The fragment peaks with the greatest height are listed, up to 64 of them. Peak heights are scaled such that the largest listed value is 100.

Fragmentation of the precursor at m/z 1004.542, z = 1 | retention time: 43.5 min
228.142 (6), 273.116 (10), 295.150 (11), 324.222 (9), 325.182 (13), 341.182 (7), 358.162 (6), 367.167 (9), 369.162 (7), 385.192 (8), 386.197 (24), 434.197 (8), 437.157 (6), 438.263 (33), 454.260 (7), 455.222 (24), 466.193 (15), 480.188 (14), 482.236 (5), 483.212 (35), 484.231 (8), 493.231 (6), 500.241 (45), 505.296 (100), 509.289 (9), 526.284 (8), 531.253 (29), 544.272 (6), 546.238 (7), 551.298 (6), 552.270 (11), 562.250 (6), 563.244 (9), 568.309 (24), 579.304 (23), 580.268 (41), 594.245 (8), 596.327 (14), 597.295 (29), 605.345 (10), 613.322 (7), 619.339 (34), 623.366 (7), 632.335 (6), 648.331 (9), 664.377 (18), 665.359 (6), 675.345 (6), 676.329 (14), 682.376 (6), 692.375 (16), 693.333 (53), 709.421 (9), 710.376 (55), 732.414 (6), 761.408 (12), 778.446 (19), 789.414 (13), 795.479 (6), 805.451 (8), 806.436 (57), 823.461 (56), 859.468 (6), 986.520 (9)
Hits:
#1 NSALNPILY | doubtful
#2 NSALNPLLY | doubtful
#3 NSAINPLIY | doubtful
Peak annotations (first sequence): 273.12 (b3), 324.22 (int(PIL)), 325.18 (int(LNP)), 386.20 (b4), 438.26 (int(LNPI)), 482.24 (b5-H2O), 483.21 (b5-NH3), 500.24 (b5), 505.30 (y4), 580.27 (b6-NH3), 597.30 (b6), 619.34 (y5), 682.38 (a7), 710.38 (b7), 732.41 (y6), 805.45 (b8-H2O), 806.44 (b8-NH3), 823.46 (b8), 986.52 (precursor-H2O)

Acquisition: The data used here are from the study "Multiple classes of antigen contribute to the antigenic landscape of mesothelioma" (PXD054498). The sample was prepared from Homo sapiens. Conditions of this sample: material: pleural effusion cells; clinical group: epithelioid malignant pleural mesothelioma; extract: HLA class I peptides (W6/32 immunoprecipitation). Enzyme field: none; sample not digested. The instrument was Bruker Daltonics timsTOF series.